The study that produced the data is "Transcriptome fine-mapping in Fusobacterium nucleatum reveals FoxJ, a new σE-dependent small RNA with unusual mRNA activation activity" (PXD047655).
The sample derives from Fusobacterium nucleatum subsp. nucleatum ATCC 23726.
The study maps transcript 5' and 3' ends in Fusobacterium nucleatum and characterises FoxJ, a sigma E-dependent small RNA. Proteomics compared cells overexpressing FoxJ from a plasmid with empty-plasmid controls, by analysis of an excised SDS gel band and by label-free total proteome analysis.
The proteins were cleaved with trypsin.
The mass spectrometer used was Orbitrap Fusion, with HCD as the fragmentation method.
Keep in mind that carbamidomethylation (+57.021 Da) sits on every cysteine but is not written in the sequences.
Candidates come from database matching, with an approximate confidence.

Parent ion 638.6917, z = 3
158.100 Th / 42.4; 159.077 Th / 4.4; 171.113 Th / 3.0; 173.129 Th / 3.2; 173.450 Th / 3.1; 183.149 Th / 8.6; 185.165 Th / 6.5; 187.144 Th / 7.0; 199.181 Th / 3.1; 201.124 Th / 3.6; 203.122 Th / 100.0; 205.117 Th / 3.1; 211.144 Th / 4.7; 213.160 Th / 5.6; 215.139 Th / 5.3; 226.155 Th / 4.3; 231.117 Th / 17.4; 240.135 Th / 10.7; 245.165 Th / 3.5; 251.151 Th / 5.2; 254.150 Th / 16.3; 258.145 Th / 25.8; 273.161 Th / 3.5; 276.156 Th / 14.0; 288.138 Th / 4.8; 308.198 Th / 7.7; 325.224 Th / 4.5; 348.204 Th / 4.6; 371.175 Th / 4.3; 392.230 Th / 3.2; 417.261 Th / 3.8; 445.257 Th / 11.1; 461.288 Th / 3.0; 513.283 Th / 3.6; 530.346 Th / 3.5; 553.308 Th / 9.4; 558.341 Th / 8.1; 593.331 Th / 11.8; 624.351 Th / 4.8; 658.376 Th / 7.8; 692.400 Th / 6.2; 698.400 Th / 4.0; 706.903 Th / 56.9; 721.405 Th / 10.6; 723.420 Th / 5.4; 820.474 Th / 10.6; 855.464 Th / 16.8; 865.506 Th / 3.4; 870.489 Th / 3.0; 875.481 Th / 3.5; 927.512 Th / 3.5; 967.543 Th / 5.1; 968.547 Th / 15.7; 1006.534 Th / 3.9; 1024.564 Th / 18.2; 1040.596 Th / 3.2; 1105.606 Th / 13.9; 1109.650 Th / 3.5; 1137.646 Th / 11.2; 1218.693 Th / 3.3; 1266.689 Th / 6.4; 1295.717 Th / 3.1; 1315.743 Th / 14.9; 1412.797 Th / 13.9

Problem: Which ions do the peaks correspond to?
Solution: [(203.122, "a2"), (706.903, "y12++"), (258.145, "y2-H2O"), (231.117, "b2"), (855.464, "y7"), (968.547, "y8"), (1315.743, "y11"), (276.156, "y2"), (1412.797, "y12"), (1105.606, "y9"), (593.331, "y5"), (445.257, "int PPIH"), (721.405, "int PPIHLY"), (553.308, "y9++"), (183.149, "int LP-CO"), (558.341, "int PPIHL"), (658.376, "y11++"), (308.198, "int LPP"), (187.144, "int TL-CO"), (692.400, "y6"), (723.420, "int PIHLYV"), (215.139, "int TL"), (251.151, "int IH"), (288.138, "b3"), (624.351, "int PIHLY"), (211.144, "int LP"), (348.204, "int PIH"), (159.077, "int GT"), (371.175, "b4-H2O"), (513.283, "int HLYV"), (875.481, "b16-H2O++"), (1218.693, "y10"), (461.288, "int PIHL"), (171.113, "int GI")]

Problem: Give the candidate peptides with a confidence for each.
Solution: MVGTLPPIHLYVFGIEK (very high)

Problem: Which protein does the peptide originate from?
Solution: Putative iron-sulfur cluster-binding protein (HMPREF0397_1653, D5REL8), residues 222 to 238.

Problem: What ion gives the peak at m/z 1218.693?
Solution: The ion y10 accounts for m/z 1218.693: the last 10 residues (IHLYVFGIEK), charge 1+.

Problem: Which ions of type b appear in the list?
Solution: b2 and b3.